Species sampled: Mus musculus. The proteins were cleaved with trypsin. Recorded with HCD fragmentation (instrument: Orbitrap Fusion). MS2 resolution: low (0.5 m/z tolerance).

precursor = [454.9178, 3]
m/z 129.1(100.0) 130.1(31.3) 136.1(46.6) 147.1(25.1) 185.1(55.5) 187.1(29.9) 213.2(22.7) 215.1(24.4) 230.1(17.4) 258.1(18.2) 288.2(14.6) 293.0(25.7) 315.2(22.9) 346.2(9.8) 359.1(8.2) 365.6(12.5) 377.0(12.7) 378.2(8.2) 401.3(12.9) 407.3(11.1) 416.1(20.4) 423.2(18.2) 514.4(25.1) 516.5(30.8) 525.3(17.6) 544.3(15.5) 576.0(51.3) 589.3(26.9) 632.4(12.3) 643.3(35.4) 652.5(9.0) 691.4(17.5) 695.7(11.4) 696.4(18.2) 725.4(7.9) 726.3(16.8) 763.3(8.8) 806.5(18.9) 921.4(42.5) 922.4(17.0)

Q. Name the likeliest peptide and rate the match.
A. VLTQDDFQKIR - 99%

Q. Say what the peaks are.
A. y2 = 288.2, y4 = 544.3, y5 = 691.4, y5^2 = 346.2, y6 = 806.5, y7 = 921.4, y8^2 = 525.3, y9^2 = 576.0, y10^2 = 632.4, b2 = 213.2, y8-H2O^2 = 516.5, b7-H2O^2 = 401.3, a2 = 185.1, y3 or y10-H2O^3 = 416.1, y7 13C = 922.4

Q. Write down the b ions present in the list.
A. b2.

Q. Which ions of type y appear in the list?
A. y2, y4, y5, y6, y7, y8, y9 and y10.